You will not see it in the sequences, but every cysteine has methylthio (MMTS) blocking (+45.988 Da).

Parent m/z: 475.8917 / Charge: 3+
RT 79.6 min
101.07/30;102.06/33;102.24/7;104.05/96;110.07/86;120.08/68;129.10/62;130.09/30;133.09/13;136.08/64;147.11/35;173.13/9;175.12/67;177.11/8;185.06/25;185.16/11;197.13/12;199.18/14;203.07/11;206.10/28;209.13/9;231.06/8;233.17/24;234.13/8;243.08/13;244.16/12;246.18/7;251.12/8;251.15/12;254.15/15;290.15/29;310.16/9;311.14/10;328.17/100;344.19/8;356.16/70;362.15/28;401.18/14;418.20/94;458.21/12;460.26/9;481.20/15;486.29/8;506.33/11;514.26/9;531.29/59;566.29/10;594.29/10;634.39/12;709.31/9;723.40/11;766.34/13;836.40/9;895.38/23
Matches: {"DDLHLDGELQDR": "99%"}
Mods: none
Elemental formula: C58H92N18O24
Intensity explained: 37%
Taxon: Saccharomyces cerevisiae
Neutral mass: 1424.653 Da
Peak assignments:
101.07/30 [immonium Q];102.06/33 [immonium E];102.24/7 [?];104.05/96 [?];110.07/86 [immonium H];120.08/68 [?];129.10/62 [?];130.09/30 [?];133.09/13 [?];136.08/64 [?];147.11/35 [?];173.13/9 [?];175.12/67 [y1];177.11/8 [?];185.06/25 [?];185.16/11 [?];197.13/12 [?];199.18/14 [?];203.07/11 [a2];206.10/28 [?];209.13/9 [?];231.06/8 [b2];233.17/24 [?];234.13/8 [?];243.08/13 [?];244.16/12 [?];246.18/7 [?];251.12/8 [?];251.15/12 [?];254.15/15 [?];290.15/29 [y2];310.16/9 [?];311.14/10 [?];328.17/100 [?];344.19/8 [?];356.16/70 [?];362.15/28 [?];401.18/14 [y3-NH3];418.20/94 [y3];458.21/12 [?];460.26/9 [?];481.20/15 [b4];486.29/8 [?];506.33/11 [?];514.26/9 [y4-NH3];531.29/59 [y4];566.29/10 [a5];594.29/10 [b5];634.39/12 [?];709.31/9 [b6];723.40/11 [?];766.34/13 [b7];836.40/9 [?];895.38/23 [b8]

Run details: The sample was taken from Saccharomyces cerevisiae. Sample conditions: material: whole cell lysate, affinity pulldown eluate; medium: YPD; time: mid-exponential phase. The protease used was trypsin. MS/MS acquired on Q Exactive.